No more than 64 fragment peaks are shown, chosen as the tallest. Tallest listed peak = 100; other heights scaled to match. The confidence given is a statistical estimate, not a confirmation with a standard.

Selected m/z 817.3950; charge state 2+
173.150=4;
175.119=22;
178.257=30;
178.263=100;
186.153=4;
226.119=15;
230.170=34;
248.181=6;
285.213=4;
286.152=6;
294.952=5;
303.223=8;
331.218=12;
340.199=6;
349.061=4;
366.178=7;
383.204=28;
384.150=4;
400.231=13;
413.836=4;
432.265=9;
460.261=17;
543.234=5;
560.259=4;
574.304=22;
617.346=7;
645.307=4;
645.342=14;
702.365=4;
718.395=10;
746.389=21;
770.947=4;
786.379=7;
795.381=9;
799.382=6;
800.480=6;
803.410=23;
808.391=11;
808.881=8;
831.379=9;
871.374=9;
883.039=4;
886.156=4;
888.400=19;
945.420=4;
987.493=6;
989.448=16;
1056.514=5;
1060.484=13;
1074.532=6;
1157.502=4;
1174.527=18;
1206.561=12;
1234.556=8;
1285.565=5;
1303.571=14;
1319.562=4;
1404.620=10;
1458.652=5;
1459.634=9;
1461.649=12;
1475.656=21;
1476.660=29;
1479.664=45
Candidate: (+229.16)-TENATGPSSC(+57.02)PQR
Chance of being right: 99%
PTMs: a TMT 6/10/11-plex tag on the N-terminus and carbamidomethylation on C10
Formula: C62[13C]4H109N20[15N]O25S
Explained intensity: 55%
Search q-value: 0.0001
Protein's organism: Cricetulus griseus
Stretches of unproven order: P7-S8, P11-Q12
Peak annotations: [(175.119, "y1"), (226.119, "int. PQ"), (230.170, "tag ion"), (286.152, "y2-NH3"), (303.223, "a1"), (331.218, "b1"), (383.204, "y3-NH3"), (400.231, "y3"), (432.265, "a2"), (460.261, "b2"), (543.234, "y4-NH3"), (560.259, "y4"), (574.304, "b3"), (617.346, "a4"), (645.342, "b4"), (718.395, "a5"), (746.389, "b5"), (786.379, "b6-NH3"), (803.410, "b6"), (808.391, "precursor-H2O^2+"), (808.881, "precursor-NH3^2+"), (831.379, "y7"), (871.374, "y8-NH3"), (888.400, "y8"), (987.493, "b8"), (989.448, "y9"), (1056.514, "b9-H2O"), (1060.484, "y10"), (1074.532, "b9"), (1157.502, "y11-NH3"), (1174.527, "y11"), (1206.561, "a10"), (1234.556, "b10"), (1285.565, "y12-H2O"), (1303.571, "y12")]

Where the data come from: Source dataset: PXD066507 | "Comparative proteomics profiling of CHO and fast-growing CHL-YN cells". organism=Cricetulus griseus. The study compares the proteomes of antibody-producing Chinese hamster lung (CHL-YN) cells, antibody-producing CHO-K1 cells and Chinese hamster lung tissue. The aim is to find which features of the fast-growing CHL-YN host come from the tissue and which are unique to the cell line. Biological triplicates of each group were TMT10plex-labelled, pooled and fractionated into 24 fractions, so each run holds all groups. Sample conditions: tmt channels: CHO-K1-IgG cells, CHL-YN-IgG cells, lung tissue (triplicates); fraction: 24. Protein cleavage by trypsin. These are HCD spectra acquired on Orbitrap Fusion Lumos.